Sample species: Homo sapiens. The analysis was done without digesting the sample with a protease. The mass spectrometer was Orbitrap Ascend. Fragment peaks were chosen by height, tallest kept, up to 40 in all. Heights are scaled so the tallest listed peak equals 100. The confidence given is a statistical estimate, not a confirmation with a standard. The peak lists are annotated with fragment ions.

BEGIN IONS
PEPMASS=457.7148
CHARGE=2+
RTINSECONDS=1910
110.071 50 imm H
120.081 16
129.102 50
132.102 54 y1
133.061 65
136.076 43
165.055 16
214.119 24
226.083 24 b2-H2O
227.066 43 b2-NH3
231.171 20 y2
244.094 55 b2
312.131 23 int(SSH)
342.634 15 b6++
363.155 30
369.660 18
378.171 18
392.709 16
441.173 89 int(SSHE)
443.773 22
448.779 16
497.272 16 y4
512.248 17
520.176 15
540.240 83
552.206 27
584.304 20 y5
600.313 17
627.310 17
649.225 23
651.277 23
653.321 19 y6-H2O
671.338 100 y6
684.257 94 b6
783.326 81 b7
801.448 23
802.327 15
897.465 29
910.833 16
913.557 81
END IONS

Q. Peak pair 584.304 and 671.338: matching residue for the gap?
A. It works out to 87.034, which fits serine (S) (residue mass 87.032).

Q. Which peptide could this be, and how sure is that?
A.
- DQSSHEVL: 99%

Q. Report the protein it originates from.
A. Probable E3 ubiquitin-protein ligase HECTD4 (HECTD4, Q9Y4D8), residues 1538 to 1545.

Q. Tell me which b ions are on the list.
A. b2, b6 and b7.

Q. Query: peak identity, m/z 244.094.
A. The peak at m/z 244.094 is assigned to b2, which represents the first 2 residues (DQ), charge 1+.

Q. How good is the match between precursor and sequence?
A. The theoretical value, m/z 457.7143, yields a relative error of +1.0 ppm.